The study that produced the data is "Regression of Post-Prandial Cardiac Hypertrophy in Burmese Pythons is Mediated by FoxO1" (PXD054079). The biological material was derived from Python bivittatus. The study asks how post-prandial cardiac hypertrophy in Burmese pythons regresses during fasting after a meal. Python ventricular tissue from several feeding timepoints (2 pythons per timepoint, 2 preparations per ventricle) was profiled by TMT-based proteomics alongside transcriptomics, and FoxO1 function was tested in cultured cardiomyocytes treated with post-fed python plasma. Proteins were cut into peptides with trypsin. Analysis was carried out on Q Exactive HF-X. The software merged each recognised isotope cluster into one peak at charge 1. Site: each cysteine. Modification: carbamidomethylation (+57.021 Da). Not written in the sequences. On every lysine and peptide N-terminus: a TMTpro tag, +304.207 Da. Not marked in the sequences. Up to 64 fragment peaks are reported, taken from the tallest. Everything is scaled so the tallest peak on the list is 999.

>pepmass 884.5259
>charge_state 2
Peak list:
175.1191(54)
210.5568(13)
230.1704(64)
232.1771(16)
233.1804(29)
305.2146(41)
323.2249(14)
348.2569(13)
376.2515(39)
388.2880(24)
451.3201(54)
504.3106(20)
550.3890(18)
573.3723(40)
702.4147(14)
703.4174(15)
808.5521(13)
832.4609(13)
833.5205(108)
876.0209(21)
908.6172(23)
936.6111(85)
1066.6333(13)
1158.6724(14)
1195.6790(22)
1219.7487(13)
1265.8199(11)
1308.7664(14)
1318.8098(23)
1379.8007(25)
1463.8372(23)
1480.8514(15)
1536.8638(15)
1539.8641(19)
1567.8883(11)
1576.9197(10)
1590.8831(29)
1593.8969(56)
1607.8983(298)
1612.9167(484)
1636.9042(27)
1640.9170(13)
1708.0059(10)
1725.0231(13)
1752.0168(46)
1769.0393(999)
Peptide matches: {"AKEEELATLR": "90%"}
Calculated mass: 1767.0387 Da
Mass error: -0.8 ppm
Share of listed intensity explained: 11%
Order taken from the database: none
Interpreted peaks: y1 (175.1191), y5 (573.3723), y6 (702.4147), b1 (376.2515), b2 (808.5521), b4 (1066.6333), b5 (1195.6790), b6 (1308.7664), b7 (1379.8007), b8 (1480.8514), b9-NH3 (1576.9197), a1 (348.2569), parent-NH3²⁺ (876.0209), tag ion (305.2146)